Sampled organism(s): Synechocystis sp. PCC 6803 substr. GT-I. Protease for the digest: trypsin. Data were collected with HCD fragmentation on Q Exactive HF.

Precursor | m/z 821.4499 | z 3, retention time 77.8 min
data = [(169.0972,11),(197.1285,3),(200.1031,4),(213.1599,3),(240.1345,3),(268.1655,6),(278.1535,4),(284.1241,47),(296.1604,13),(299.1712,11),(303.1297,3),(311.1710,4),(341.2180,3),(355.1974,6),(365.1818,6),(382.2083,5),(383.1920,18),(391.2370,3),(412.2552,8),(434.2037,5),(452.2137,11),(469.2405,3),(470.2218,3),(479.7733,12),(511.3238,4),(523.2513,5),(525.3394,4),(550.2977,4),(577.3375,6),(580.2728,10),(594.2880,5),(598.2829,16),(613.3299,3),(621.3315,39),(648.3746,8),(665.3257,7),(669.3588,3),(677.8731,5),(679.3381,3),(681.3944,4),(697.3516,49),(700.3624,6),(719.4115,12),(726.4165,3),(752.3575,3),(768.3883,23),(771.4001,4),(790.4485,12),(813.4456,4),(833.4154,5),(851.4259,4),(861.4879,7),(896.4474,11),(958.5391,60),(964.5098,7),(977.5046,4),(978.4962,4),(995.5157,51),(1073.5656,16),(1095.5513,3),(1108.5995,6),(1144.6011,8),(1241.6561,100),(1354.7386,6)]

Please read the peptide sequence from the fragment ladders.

Given a precursor m/z of 821.4499 and a charge of 3+, the neutral mass equals 2461.328 Da.

y series | from C-terminus | start H2O + H+ (19.018):
y2 278.1535: +259.1357 = a gap that could be K + M
y3 391.2370: +113.0835 = L/I
y5 577.3375: +186.1005 = a gap that could be S + V
y6 648.3746: +71.0371 = A
y7 719.4115: +71.0369 = A
y8 790.4485: +71.0370 = A
y9 861.4879: +71.0394 = A
y10 958.5391: +97.0512 = P
y11 1073.5656: +115.0265 = D
y12 1144.6011: +71.0355 = A
y13 1241.6561: +97.0550 = P
y14 1354.7386: +113.0825 = L/I
Last y ion to MH+: 1107.60 = an unread stretch

Beginning at a proton (1.007), read the b ions from the N-terminus:
b? 296.1604: +295.1531 = an unread stretch
b? 383.1920: +87.0316 = S
b? 470.2218: +87.0298 = S
b? 598.2829: +128.0611 = Q
b? 697.3516: +99.0687 = V
b? 768.3883: +71.0367 = A
b? 896.4474: +128.0591 = Q
b? 995.5157: +99.0683 = V
b? 1108.5995: +113.0838 = L/I

Combined: <gap 295.1531>SSQVAQVLLPADPAAAA<gap 186.1005>L<gap 259.1357>. These steps give only the mass of each gap. L stands for leucine or isoleucine, which have the same mass.

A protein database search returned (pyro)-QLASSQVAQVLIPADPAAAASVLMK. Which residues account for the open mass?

295.1531: (pyro)-QLA, 295.153 by calculation
186.1005: SV, 186.100 by calculation
259.1357: MK, 259.135 by calculation
Total: 2461.325 Da calculated, 2461.328 Da from the precursor.

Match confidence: 99%
Fragment assignments:
169.10: internal-PA
197.13: a2+
200.10: internal-AQ
213.16: internal-VL
240.13: internal-PAA
268.17: a3+
278.15: y2+
284.12: internal-PAD
296.16: b3+
299.17: internal-QVA
303.13: internal-SSQ
311.17: internal-PAAA
341.22: internal-QVL
355.20: a4+
365.18: b4-H2O+
382.21: internal-PAAAA
383.19: b4+
391.24: y3+
412.26: internal-AQVL
452.21: b5-H2O+
469.24: internal-PAAAAS
470.22: b5+
479.77: y10++
523.25: internal-PADPAA
577.34: y5+
580.27: b6-H2O+
598.28: b6+
621.33: y13++
648.37: y6+
669.36: y14-NH3++
677.87: y14++
679.34: b7-H2O+
697.35: b7+
719.41: y7+
768.39: b8+
790.45: y8+
861.49: y9+
896.45: b9+
958.54: y10+
977.50: b10-H2O+
978.50: b10-NH3+
995.52: b10+
1073.57: y11+
1108.60: b11+
1144.60: y12+
1241.66: y13+
1354.74: y14+